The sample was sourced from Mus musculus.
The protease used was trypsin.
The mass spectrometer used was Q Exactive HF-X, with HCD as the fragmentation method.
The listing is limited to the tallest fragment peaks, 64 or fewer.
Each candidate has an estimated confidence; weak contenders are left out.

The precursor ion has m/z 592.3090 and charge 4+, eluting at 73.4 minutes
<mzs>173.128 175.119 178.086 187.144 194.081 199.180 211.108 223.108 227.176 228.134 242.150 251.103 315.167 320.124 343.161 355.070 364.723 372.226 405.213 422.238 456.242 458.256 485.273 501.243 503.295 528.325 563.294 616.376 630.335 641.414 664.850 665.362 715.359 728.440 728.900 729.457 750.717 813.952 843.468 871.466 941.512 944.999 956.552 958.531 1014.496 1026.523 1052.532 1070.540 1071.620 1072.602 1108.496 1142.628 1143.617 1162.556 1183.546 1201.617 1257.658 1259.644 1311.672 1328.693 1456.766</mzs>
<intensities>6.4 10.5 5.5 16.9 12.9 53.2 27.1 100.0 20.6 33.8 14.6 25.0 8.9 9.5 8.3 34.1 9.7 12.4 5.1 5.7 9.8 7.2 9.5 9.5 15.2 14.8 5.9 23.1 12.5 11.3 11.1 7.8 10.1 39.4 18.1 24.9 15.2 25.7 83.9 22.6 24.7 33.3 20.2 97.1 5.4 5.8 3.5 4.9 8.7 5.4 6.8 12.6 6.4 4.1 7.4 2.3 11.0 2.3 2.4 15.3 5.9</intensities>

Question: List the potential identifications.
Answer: VQSYFDGIKADWLDSIRPQK, probability 99%

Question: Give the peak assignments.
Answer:
| m/z | ion |
|---|---|
| 211.11 | b2-NH3 |
| 223.11 | int. SY-CO |
| 228.13 | b2 |
| 251.10 | int. SY |
| 315.17 | b3 |
| 320.12 | int. FDG |
| 364.72 | y6 2+ |
| 372.23 | y3 |
| 422.24 | y7 2+ |
| 501.24 | int. KADW |
| 528.33 | y4 |
| 630.34 | y16 3+ |
| 641.41 | y5 |
| 664.85 | y11 2+ |
| 728.44 | y6 |
| 728.90 | y12 2+ |
| 813.95 | y14 2+ |
| 843.47 | y7 |
| 871.47 | y15 2+ |
| 945.00 | y16 2+ |
| 956.55 | y8 |
| 1026.52 | y17 2+ |
| 1142.63 | y9 |
| 1257.66 | y10 |
| 1311.67 | y11-NH3 |
| 1328.69 | y11 |